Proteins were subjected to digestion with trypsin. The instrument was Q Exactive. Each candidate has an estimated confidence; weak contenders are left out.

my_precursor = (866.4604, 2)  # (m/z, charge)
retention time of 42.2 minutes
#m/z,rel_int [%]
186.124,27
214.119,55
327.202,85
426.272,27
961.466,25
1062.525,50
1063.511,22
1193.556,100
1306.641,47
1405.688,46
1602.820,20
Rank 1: NVIVIMTTNAGAETAAR (confidence 0.90)
PTMs: none
Molecular formula: C72H126N22O25S
Calculated mass: 1730.8985 Da
Precursor mass error: +4.5 ppm
Precursor neutral mass: 1730.906 Da
Ion assignments: 961.466 y10 | 1062.525 y11 | 1193.556 y12 | 1306.641 y13 | 214.119 b2 | 327.202 b3 | 426.272 b4 | 186.124 a2